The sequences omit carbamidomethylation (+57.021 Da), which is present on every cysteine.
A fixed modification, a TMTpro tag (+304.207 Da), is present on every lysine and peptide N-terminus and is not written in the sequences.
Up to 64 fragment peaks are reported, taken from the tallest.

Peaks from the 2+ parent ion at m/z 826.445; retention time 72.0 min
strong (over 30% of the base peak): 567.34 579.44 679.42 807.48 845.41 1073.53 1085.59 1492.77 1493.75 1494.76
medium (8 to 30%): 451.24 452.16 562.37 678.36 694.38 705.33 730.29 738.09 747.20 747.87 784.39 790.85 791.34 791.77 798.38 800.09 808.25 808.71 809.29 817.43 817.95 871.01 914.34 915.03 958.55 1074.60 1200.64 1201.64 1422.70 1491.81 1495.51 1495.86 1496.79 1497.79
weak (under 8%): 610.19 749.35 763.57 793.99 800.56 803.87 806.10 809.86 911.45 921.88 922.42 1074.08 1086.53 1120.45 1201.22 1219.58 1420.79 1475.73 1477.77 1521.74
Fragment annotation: y1 = 451.24; y2 = 579.44; y3 = 694.38; y4 = 807.48; y5 = 922.42; y6 = 1085.59; y7 = 1200.64; b2 = 567.34; b3 = 730.29; b4 = 845.41; b5 = 958.55; b6 = 1073.53; y2-NH3 = 562.37; y6 iso1 = 1086.53
Suggested sequence: FDYDLDQK
How sure: 99%
Monoisotopic mass: 1650.8750 Da; Share of listed intensity explained: 37%; Cleavages seen: 7 of 7; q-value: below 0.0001; Neutral mass: 1650.875 Da

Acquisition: Organism(s): Streptomyces formicae. Sample conditions: material: whole-cell biomass; medium: SFM agar; time: 5 days growth. Protease used: trypsin. Spectra were recorded on Orbitrap Eclipse using CID fragmentation. Fragment m/z values are accurate only to about 0.5.